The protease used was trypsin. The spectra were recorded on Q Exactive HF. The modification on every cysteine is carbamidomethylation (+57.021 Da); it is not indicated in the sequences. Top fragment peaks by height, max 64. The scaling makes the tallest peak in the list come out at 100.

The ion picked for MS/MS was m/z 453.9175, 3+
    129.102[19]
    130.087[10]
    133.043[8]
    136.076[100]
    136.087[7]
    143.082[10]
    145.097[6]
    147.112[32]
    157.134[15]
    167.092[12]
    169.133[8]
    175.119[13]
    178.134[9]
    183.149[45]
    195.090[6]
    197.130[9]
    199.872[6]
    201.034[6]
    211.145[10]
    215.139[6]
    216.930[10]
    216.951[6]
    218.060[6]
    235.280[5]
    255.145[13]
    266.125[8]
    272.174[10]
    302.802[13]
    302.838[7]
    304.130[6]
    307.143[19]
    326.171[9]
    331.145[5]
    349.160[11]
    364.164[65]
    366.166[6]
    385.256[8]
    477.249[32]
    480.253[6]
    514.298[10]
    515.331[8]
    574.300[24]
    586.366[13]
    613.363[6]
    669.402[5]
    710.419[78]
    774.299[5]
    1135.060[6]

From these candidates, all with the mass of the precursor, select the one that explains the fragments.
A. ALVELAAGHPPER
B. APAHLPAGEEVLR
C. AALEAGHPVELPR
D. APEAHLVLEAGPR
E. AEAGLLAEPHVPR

Answer C: AALEAGHPVELPR. Counting the matched b and y ions gives 1 for A, 1 for B, 7 for C, 2 for D and 2 for E.

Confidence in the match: high, 99%
Fragment annotation: 175.119 -> y1; 272.174 -> y2; 385.256 -> y3; 514.298 -> y4; 613.363 -> y5; 710.419 -> y6; 143.082 -> b2; 255.145 -> y2-NH3; 266.125 -> int(AGH); 326.171 -> int(PVE)